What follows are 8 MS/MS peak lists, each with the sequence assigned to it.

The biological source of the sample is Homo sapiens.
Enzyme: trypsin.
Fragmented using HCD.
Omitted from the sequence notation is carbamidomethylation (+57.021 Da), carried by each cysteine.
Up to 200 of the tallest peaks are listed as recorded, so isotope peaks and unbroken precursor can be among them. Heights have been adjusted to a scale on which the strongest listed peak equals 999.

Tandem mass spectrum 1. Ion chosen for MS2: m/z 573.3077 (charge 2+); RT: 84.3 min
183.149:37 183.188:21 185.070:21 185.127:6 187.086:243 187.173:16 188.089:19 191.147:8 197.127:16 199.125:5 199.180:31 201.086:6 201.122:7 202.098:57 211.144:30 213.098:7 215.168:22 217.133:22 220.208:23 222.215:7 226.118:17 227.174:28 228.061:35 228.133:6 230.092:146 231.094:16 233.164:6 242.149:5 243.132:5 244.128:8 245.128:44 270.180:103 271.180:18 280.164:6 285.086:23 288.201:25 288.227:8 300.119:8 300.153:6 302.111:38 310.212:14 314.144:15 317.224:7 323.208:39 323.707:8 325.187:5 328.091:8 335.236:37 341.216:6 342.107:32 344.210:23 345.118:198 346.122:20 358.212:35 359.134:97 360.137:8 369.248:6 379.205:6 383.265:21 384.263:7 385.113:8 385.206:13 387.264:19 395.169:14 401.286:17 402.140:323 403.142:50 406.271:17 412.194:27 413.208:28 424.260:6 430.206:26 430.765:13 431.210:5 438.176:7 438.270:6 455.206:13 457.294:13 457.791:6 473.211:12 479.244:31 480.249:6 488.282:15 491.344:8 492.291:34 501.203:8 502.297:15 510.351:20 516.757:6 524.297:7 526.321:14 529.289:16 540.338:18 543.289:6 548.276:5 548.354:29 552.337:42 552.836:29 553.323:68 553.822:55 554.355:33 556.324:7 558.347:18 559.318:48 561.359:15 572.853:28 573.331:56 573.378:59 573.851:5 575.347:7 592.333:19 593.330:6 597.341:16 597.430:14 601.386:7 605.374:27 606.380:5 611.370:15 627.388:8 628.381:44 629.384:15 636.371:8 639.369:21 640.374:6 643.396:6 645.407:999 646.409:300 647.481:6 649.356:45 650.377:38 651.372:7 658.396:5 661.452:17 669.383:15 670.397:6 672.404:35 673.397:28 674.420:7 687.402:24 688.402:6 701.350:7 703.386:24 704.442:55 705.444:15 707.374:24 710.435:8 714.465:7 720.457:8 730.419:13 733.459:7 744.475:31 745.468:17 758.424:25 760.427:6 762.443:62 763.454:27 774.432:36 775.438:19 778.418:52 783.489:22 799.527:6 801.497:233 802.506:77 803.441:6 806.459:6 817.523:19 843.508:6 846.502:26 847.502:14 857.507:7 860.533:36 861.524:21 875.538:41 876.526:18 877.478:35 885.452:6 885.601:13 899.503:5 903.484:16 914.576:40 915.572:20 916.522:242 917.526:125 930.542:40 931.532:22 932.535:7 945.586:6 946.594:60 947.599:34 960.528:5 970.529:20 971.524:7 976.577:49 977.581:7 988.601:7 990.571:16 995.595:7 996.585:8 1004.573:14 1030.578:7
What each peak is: 288.201 is y2 +LR; 401.286 is y3 +I; 548.354 is y4 +F; 645.407 is y5 +P; 323.208 is y5(2+); 744.475 is y6 +V; 801.497 is y7 +G; 916.522 is y8 +D; 230.092 is b1 +(+43.01)-W; 345.118 is b2 +D; 402.140 is b3 +G; 501.203 is b4 +V; 384.263 is y3-NH3; 628.381 is y5-NH3; 899.503 is y8-NH3; 202.098 is a1; 473.211 is a4; 197.127 is internal-VP; 199.180 is internal-IL-CO; 217.133 is internal-PF-CO; 227.174 is internal-IL; 245.128 is internal-PF; 358.212 is internal-PFI; 231.094 is b1+i; 323.707 is y5(2+)+i; 346.122 is b2+i; 403.142 is b3+i; 629.384 is y5-NH3+i; 646.409 is y5+i; 802.506 is y7+i; 917.526 is y8+i
Proposed sequence: (+43.01)-WDGVPFILR
Conf.: high
Modifications: carbamylation on the N-terminus
Backbone bonds with an ion: 7 of 8

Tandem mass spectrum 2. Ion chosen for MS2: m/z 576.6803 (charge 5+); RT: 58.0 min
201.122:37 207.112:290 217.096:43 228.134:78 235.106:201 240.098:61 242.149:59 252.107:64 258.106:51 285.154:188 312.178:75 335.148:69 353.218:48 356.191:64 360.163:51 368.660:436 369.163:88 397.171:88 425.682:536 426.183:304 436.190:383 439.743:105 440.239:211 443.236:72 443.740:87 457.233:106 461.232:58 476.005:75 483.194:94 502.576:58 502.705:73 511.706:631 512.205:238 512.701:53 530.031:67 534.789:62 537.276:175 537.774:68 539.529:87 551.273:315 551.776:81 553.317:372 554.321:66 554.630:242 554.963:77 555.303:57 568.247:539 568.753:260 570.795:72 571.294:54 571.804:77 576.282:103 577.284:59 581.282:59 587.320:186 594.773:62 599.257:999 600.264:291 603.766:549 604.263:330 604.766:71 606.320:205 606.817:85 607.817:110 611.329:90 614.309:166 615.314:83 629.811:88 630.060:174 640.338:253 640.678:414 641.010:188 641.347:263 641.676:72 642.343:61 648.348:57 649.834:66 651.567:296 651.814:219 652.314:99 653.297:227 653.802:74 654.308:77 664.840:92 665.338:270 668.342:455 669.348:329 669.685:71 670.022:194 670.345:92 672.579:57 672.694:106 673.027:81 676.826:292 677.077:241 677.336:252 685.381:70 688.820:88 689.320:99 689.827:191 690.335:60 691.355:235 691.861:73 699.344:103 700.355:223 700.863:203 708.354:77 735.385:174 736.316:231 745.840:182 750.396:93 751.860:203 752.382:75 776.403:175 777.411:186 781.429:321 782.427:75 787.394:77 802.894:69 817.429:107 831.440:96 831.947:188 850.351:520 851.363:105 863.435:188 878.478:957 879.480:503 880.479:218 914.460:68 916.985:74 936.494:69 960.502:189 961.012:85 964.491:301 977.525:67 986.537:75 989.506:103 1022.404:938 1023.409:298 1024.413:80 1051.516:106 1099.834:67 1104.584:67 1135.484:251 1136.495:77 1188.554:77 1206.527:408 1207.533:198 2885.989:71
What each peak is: 335.148 is y2 +CR; 436.190 is y3 +T; 599.257 is y4 +Y; 736.316 is y5 +H; 368.660 is y5(2+); 397.171 is y6(2+) +G; 850.351 is y7 +G; 425.682 is y7(2+); 483.194 is y8(2+) +D; 1022.404 is y9 +G; 511.706 is y9(2+); 1135.484 is y10 +L; 568.247 is y10(2+); 1206.527 is y11 +A; 603.766 is y11(2+); 653.297 is y12(2+) +V; 688.820 is y13(2+) +A; 745.840 is y14(2+) +N; 751.860 is b13(2+); 787.394 is b14(2+) +A; 502.705 is y9-H2O(2+); 258.106 is b3-H2O; 863.435 is b16-H2O(2+); 242.149 is internal-AVA; 252.107 is internal-GGH; 285.154 is internal-NAV; 356.191 is internal-NAVA; 776.403 is internal-PDRIFF; 369.163 is y5(2+)+i; 426.183 is y7(2+)+i; 512.205 is y9(2+)+i; 568.753 is y10(2+)+i; 600.264 is y4+i; 604.263 is y11(2+)+i; 604.766 is y11(2+)+2i; 653.802 is y12(2+)+i; 654.308 is y12(2+)+2i; 689.320 is y13(2+)+i; 777.411 is internal-PDRIFF+i; 1023.409 is y9+i; 1024.413 is y9+2i; 1136.495 is y10+i; 1207.533 is y11+i
Proposed sequence: SSTSPDRIFFHLNAVALGDGGHYTCR selected as M+1
Conf.: fairly high
Modifications: only the fixed ones
Backbone bonds with an ion: 13 of 25

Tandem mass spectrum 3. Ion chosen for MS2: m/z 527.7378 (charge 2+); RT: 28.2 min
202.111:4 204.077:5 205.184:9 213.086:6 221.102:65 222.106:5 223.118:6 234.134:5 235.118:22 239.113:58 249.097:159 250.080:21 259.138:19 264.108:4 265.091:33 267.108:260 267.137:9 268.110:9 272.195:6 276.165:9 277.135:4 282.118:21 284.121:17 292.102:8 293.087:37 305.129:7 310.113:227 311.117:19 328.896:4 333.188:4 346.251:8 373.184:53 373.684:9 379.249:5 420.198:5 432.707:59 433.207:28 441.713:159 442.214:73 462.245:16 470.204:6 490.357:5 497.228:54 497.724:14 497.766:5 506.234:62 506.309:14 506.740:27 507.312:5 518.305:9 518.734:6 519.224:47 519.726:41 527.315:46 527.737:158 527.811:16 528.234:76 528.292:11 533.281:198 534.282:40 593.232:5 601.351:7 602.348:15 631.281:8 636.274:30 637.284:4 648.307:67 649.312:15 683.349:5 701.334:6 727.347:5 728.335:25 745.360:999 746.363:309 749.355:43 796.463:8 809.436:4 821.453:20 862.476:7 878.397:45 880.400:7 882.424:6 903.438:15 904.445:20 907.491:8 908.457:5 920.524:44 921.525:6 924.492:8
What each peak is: 276.165 is y2 +TR; 462.245 is y3 +W; 533.281 is y4 +A; 648.307 is y5 +D; 745.360 is y6 +P; 373.184 is y6(2+); 882.424 is y7 +H; 441.713 is y7(2+); 310.113 is b2 +(+43.01)-EH; 593.232 is b5 +PDA; 259.138 is y2-NH3; 631.281 is y5-NH3; 727.347 is y6-H2O; 728.335 is y6-NH3; 432.707 is y7-H2O(2+); 292.102 is b2-H2O; 282.118 is a2; 518.734 is precursor-H2O(2+); 519.224 is precursor-NH3(2+); 527.737 is precursor(2+); 213.086 is internal-PD; 235.118 is internal-HP; 284.121 is internal-PDA; 470.204 is internal-PDAW; 311.117 is b2+i; 373.684 is y6(2+)+i; 433.207 is y7-H2O(2+)+i; 442.214 is y7(2+)+i; 519.726 is precursor-NH3(2+)+i; 528.234 is precursor(2+)+i; 534.282 is y4+i; 649.312 is y5+i; 746.363 is y6+i
Proposed sequence: (+43.01)-EHPDAWTR
Conf.: high
Modifications: carbamylation on the N-terminus
Backbone bonds with an ion: 6 of 7

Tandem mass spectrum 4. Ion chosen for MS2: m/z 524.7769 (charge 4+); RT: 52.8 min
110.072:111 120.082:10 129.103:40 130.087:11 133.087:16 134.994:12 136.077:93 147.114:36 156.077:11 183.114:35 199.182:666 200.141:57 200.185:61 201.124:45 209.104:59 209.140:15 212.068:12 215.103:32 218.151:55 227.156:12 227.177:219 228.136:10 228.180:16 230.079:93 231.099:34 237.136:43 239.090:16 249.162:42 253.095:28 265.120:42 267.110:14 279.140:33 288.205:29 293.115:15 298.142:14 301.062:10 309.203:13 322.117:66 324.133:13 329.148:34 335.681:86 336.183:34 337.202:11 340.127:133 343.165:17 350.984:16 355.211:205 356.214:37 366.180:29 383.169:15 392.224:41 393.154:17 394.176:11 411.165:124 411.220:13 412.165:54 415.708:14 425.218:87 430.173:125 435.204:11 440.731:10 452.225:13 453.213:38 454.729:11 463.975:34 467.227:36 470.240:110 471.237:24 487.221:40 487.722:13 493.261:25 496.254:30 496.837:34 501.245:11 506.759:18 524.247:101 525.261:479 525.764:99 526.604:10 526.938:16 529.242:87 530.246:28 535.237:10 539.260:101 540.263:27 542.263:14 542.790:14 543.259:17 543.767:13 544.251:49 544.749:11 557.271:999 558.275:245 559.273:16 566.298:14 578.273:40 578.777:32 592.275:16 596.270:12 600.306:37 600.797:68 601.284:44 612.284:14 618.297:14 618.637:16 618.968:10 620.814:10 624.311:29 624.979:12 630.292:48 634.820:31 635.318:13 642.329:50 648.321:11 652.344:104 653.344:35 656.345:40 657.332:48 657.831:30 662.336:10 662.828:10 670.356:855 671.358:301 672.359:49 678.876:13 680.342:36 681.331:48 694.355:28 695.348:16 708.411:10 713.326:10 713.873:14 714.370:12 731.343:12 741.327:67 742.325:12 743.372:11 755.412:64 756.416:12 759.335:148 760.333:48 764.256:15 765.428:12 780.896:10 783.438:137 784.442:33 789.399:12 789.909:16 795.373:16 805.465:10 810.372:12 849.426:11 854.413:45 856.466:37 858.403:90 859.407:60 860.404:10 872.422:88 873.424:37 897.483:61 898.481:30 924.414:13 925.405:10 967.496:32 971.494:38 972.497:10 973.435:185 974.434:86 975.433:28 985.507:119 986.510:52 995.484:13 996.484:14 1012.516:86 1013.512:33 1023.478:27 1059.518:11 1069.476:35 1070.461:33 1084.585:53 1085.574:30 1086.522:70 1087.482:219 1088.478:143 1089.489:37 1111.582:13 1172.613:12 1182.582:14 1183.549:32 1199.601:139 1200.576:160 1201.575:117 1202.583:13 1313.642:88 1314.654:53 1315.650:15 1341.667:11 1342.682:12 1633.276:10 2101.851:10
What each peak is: 147.114 is y1 +K; 218.151 is y2 +A; 355.211 is y3 +H; 470.240 is y4 +D; 557.271 is y5 +S; 279.140 is y5(2+); 670.356 is y6 +L; 335.681 is y6(2+); 783.438 is y7 +L; 392.224 is y7(2+); 897.483 is y8 +N; 1012.516 is y9 +D; 506.759 is y9(2+); 1111.582 is y10 +V; 620.814 is y11(2+) +E; 1341.667 is y12 +T; 789.399 is y14(2+) +HV; 526.604 is y14(3+); 227.177 is b2 +LL; 656.345 is b5 +YEH; 755.412 is b6 +V; 856.466 is b7 +T; 985.507 is b8 +E; 493.261 is b8(2+); 1084.585 is b9 +V; 542.790 is b9(2+); 1199.601 is b10 +D; 600.306 is b10(2+); 1313.642 is b11 +N; 657.332 is b11(2+); 713.873 is b12(2+) +L; 129.103 is y1-H2O; 130.087 is y1-NH3; 200.141 is y2-H2O; 201.124 is y2-NH3; 337.202 is y3-H2O; 452.225 is y4-H2O; 453.213 is y4-NH3; 539.260 is y5-H2O; 652.344 is y6-H2O; 765.428 is y7-H2O; 440.731 is y8-NH3(2+); 995.484 is y9-NH3; 662.336 is y12-H2O(2+); 662.828 is y12-NH3(2+); 780.896 is y14-NH3(2+); 967.496 is b8-H2O; 648.321 is b11-H2O(2+); 199.182 is a2; 209.104 is internal-HA; 209.140 is internal-HV-CO; 215.103 is internal-VD; 228.136 is internal-NL; 230.079 is internal-DN; 231.099 is internal-TE; 237.136 is internal-HV; 253.095 is internal-DH; 265.120 is internal-YE-CO; 267.110 is internal-EH; 293.115 is internal-YE; 322.117 is internal-SDH-H2O; 324.133 is internal-DHA; 329.148 is internal-VDN; 340.127 is internal-SDH; 343.165 is internal-DNL; 366.180 is internal-EHV; 411.165 is internal-SDHA; 412.165 is internal-YEH-H2O; 430.173 is internal-YEH; 467.227 is internal-EHVT; 529.242 is internal-YEHV; 543.259 is internal-LYEH; 110.072 is imm H; 136.077 is imm Y; 200.185 is a2+i; 228.180 is b2+i; 336.183 is y6(2+)+i; 356.214 is y3+i; 526.938 is y14(3+)+i; 530.246 is internal-YEHV+i; 540.263 is y5-H2O+i; 558.275 is y5+i; 559.273 is y5+2i; 653.344 is y6-H2O+i; 657.831 is b11(2+)+i; 671.358 is y6+i; 672.359 is y6+2i; 714.370 is b12(2+)+i; 756.416 is b6+i; 784.442 is y7+i; 898.481 is y8+i; 986.510 is b8+i; 996.484 is y9-NH3+i; 1013.512 is y9+i; 1314.654 is b11+i; 1315.650 is b11+2i; 1342.682 is y12+i
Proposed sequence: LLYEHVTEVDNLLSDHAK
Conf.: high
Modifications: none
Backbone bonds with an ion: 15 of 17

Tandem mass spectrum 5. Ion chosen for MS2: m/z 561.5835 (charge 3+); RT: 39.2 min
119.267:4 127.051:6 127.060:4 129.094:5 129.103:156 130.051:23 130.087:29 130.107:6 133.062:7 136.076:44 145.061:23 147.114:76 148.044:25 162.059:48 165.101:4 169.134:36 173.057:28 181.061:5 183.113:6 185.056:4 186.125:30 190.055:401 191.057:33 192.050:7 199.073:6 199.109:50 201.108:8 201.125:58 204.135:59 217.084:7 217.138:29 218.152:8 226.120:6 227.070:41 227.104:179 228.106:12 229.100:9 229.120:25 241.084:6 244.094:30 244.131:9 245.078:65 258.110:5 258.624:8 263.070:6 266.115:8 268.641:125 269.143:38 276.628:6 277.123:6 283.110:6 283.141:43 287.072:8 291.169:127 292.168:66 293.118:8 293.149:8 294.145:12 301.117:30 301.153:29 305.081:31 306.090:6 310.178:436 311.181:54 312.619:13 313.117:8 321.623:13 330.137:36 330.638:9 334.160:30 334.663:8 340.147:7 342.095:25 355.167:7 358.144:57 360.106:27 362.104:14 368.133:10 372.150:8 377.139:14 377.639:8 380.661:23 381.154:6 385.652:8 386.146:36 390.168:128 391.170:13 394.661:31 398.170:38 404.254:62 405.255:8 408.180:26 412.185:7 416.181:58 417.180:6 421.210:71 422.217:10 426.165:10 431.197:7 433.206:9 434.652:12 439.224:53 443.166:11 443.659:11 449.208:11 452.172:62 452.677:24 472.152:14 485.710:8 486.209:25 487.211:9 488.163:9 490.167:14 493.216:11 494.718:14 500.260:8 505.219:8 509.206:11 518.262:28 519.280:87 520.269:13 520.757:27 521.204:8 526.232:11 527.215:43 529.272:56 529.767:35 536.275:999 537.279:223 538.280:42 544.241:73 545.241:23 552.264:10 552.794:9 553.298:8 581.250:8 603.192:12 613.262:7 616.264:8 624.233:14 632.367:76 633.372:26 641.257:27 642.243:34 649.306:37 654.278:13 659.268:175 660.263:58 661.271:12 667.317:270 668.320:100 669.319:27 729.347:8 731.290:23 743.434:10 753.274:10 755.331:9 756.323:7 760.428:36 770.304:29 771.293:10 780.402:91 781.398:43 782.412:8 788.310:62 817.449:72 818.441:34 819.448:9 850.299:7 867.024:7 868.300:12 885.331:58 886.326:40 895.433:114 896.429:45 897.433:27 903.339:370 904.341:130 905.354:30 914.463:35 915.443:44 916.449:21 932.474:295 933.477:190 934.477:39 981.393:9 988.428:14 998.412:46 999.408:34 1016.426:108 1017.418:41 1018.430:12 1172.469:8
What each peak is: 147.114 is y1 +K; 310.178 is y2 +Y; 439.224 is y3 +E; 536.275 is y4 +P; 268.641 is y4(2+); 667.317 is y5 +M; 334.160 is y5(2+); 780.402 is y6 +L; 895.433 is y7 +D; 173.057 is b2 +DG; 301.153 is b3 +K; 416.181 is b4 +D; 544.241 is b5 +Q; 659.268 is b6 +D; 330.137 is b6(2+); 788.310 is b7 +E; 394.661 is b7(2+); 903.339 is b8 +D; 452.172 is b8(2+); 1016.426 is b9 +L; 129.103 is y1-H2O; 130.087 is y1-NH3; 292.168 is y2-H2O; 293.149 is y2-NH3; 421.210 is y3-H2O; 518.262 is y4-H2O; 649.306 is y5-H2O; 283.141 is b3-H2O; 398.170 is b4-H2O; 526.232 is b5-H2O; 527.215 is b5-NH3; 641.257 is b6-H2O; 642.243 is b6-NH3; 321.623 is b6-NH3(2+); 770.304 is b7-H2O; 385.652 is b7-H2O(2+); 386.146 is b7-NH3(2+); 885.331 is b8-H2O; 443.166 is b8-H2O(2+); 443.659 is b8-NH3(2+); 998.412 is b9-H2O; 145.061 is a2; 988.428 is a9; 186.125 is internal-GK; 199.109 is internal-PE-CO; 201.108 is internal-MP-CO; 201.125 is internal-DL-CO; 217.084 is internal-DE-CO; 227.070 is internal-DE-H2O; 227.104 is internal-PE; 229.100 is internal-MP; 229.120 is internal-DL; 244.094 is internal-DQ; 244.131 is internal-KD; 245.078 is internal-DE; 293.118 is internal-EY; 342.095 is internal-DED-H2O; 358.144 is internal-MPE; 360.106 is internal-DED; 390.168 is internal-PEY; 488.163 is internal-DQDE; 136.076 is imm Y; 130.107 is y1-H2O+i; 228.106 is internal-PE+i; 269.143 is y4(2+)+i; 311.181 is y2+i; 330.638 is b6(2+)+i; 334.663 is y5(2+)+i; 391.170 is internal-PEY+i; 417.180 is b4+i; 422.217 is y3-H2O+i; 452.677 is b8(2+)+i; 537.279 is y4+i; 538.280 is y4+2i; 545.241 is b5+i; 668.320 is y5+i; 669.319 is y5+2i; 886.326 is b8-H2O+i; 896.429 is y7+i; 897.433 is y7+2i; 904.341 is b8+i; 999.408 is b9-H2O+i
Proposed sequence: DGKDQDEDLMPEYK
Conf.: high
Modifications: none
Backbone bonds with an ion: 12 of 13

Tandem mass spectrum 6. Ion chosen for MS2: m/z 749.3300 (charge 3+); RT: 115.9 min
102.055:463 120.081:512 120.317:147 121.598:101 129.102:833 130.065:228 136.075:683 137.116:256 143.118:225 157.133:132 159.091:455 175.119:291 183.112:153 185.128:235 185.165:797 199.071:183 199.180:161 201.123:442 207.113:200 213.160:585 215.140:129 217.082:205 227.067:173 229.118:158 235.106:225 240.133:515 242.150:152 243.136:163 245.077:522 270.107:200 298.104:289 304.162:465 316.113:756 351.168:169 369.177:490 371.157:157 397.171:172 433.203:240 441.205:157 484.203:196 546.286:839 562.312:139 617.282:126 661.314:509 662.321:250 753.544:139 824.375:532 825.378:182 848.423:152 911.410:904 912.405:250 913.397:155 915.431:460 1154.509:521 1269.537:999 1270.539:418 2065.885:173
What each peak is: 175.119 is y1 +R; 304.162 is y2 +E; 433.203 is y3 +E; 546.286 is y4 +I; 661.314 is y5 +D; 824.375 is y6 +Y; 911.410 is y7 +S; 1154.509 is y9 +GW; 1269.537 is y10 +N(+0.98); 245.077 is b2 +ED; 316.113 is b3 +A; 227.067 is b2-H2O; 298.104 is b3-H2O; 397.171 is b4-H2O; 484.203 is b5-H2O; 102.055 is a1; 217.082 is a2; 201.123 is internal-DI-CO; 207.113 is internal-SF-CO; 215.140 is internal-IE-CO; 229.118 is internal-DI; 235.106 is internal-SF; 243.136 is internal-IE; 120.081 is imm F; 136.075 is imm Y; 159.091 is imm W; 662.321 is y5+i; 825.378 is y6+i; 912.405 is y7+i; 1270.539 is y10+i
Proposed sequence: EDAVSFAEKN(+0.98)GWSYDIEER
Conf.: high
Modifications: deamidation on N10
Backbone bonds with an ion: 11 of 18

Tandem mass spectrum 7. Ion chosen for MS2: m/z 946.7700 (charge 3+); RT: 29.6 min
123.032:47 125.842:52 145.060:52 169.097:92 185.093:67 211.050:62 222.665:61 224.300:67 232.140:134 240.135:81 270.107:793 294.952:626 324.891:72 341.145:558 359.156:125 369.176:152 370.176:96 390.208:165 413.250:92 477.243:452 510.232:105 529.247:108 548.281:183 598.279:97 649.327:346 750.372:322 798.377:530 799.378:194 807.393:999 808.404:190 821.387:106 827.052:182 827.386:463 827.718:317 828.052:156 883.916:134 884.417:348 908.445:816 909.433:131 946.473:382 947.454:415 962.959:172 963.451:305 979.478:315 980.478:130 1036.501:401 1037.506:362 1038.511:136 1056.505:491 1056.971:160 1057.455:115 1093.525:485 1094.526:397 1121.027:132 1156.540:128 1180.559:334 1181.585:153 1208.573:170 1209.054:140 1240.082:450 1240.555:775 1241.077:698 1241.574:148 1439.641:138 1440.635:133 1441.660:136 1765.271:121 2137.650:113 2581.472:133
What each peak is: 232.140 is y2 +GR; 390.208 is y4 +GT; 477.243 is y5 +S; 548.281 is y6 +A; 649.327 is y7 +T; 750.372 is y8 +T; 807.393 is y9 +G; 908.445 is y10 +T; 979.478 is y11 +A; 1036.501 is y12 +G; 1093.525 is y13 +G; 1180.559 is y14 +S; 1439.641 is y17 +DGS; 798.377 is b9; 510.232 is b6-H2O; 799.378 is b9+i; 808.404 is y9+i; 980.478 is y11+i; 1037.506 is y12+i; 1038.511 is y12+2i; 1094.526 is y13+i; 1440.635 is y17+i
Proposed sequence: SAPSGQNGVGSLSGQADGSSGGATGTTASGTGR selected as M+1
Conf.: fairly high
Modifications: none
Backbone bonds with an ion: 14 of 32

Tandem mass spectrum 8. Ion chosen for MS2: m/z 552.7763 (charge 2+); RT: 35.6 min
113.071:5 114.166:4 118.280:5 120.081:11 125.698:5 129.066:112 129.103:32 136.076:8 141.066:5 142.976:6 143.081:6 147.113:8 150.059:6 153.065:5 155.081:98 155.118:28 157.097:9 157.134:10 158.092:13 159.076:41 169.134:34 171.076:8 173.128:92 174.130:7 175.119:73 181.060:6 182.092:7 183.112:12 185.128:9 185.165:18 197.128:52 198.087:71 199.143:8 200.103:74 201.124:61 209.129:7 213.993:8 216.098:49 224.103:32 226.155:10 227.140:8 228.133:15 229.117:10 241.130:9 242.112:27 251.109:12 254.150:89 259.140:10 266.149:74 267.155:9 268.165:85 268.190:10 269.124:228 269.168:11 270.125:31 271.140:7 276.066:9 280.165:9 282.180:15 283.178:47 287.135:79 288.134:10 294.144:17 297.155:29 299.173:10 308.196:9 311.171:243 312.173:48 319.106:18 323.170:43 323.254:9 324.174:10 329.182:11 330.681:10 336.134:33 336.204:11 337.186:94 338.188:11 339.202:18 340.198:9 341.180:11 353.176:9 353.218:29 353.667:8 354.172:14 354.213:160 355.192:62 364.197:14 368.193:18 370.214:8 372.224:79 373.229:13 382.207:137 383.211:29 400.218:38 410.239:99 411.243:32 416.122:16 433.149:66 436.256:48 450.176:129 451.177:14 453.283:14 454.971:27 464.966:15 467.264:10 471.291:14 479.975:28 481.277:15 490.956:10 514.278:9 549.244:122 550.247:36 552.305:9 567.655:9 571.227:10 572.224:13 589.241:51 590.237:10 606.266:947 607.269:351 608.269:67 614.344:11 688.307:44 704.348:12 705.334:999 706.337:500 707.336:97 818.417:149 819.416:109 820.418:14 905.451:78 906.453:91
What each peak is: 175.119 is y1 +R; 450.176 is y3 +N(+0.98)C; 549.244 is y4 +V; 606.266 is y5 +G; 705.334 is y6 +V; 818.417 is y7 +I; 905.451 is y8 +S; 129.066 is b2 +AG; 200.103 is b3 +A; 287.135 is b4 +S; 400.218 is b5 +I; 158.092 is y1-NH3; 433.149 is y3-NH3; 589.241 is y5-NH3; 688.307 is y6-NH3; 182.092 is b3-H2O; 269.124 is b4-H2O; 382.207 is b5-H2O; 481.277 is b6-H2O; 259.140 is a4; 372.224 is a5; 129.103 is internal-VG-CO; 141.066 is internal-AS-H2O; 157.097 is internal-VG; 159.076 is internal-AS; 173.128 is internal-SI-CO; 183.112 is internal-SI-H2O; 198.087 is internal-GAS-H2O; 201.124 is internal-SI; 216.098 is internal-GAS; 276.066 is internal-N(+0.98)C; 329.182 is internal-GASI; 174.130 is internal-SI-CO+i; 270.125 is b4-H2O+i; 373.229 is a5+i; 383.211 is b5-H2O+i; 451.177 is y3+i; 550.247 is y4+i; 607.269 is y5+i; 608.269 is y5+2i; 706.337 is y6+i; 707.336 is y6+2i; 819.416 is y7+i; 820.418 is y7+2i
Proposed sequence: AGASIVGVN(+0.98)CR
Conf.: high
Modifications: deamidation on N9
Backbone bonds with an ion: 8 of 10